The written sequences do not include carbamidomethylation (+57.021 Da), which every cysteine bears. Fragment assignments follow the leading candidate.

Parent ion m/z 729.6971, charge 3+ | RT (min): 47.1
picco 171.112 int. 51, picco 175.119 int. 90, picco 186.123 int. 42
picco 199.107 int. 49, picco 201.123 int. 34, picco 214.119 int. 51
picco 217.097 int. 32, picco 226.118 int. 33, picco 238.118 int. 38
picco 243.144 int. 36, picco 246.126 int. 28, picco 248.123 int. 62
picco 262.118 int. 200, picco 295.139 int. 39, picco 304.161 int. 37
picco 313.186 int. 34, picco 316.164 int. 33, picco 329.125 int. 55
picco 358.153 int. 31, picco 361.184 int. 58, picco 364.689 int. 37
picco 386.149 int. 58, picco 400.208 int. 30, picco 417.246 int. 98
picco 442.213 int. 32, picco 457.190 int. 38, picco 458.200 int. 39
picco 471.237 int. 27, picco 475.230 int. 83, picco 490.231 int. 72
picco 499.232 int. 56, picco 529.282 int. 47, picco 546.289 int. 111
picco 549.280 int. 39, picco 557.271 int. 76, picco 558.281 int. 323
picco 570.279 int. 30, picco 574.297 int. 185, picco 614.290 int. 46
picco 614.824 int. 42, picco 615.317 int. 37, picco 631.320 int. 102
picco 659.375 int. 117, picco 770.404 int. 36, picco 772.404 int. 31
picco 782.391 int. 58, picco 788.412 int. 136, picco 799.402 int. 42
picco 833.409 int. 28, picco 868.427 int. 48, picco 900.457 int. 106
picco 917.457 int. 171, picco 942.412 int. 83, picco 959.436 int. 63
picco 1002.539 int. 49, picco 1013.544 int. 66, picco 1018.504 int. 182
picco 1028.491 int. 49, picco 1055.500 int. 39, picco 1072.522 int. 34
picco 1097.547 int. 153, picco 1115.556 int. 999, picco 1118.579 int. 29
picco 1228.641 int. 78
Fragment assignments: 175.119 = y1, 304.161 = y2, 417.246 = y3, 546.289 = y4, 659.375 = y5, 788.412 = y6, 917.457 = y7, 1018.504 = y8, 1115.556 = y9, 558.281 = y9++, 1228.641 = y10, 614.824 = y10++, 262.118 = b2, 361.184 = b3, 475.230 = b4, 574.297 = b5, 631.320 = b6, 799.402 = b8, 959.436 = b9, 1072.522 = b10, 770.404 = y6-H2O, 1097.547 = y9-H2O, 549.280 = y9-H2O++, 458.200 = b4-NH3, 557.271 = b5-NH3, 614.290 = b6-NH3, 942.412 = b9-NH3, 1055.500 = b10-NH3, 171.112 = PT-CO internal, 186.123 = NV-CO internal, 199.107 = PT internal, 214.119 = NV internal, 226.118 = GPA internal, 313.186 = VNV internal, 329.125 = PAC internal, 386.149 = GPAC internal, 442.213 = PACL internal, 457.190 = PTEE internal, 570.279 = PTEEL internal
Suggested sequence: FNVNVGPACLPTEELELER
Confidence: confident, 98%
Competing matches: none
Modified residues: only the fixed ones
Molecular formula: C95H151N25O32S
Calculated monoisotopic mass: 2186.0678 Da
Backbone bonds with an ion: 16 of 18
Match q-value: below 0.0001
Measured neutral mass: 2186.069 Da
Order taken from the database: F1-N2, P7-A8

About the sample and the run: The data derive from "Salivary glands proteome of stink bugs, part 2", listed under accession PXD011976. Sample: Nezara viridula. Conditions of this sample: material: salivary glands; sex and stage: mature female; extract: soluble protein extract, trypsin digest. The digesting enzyme was trypsin. These spectra were measured on Q Exactive Plus.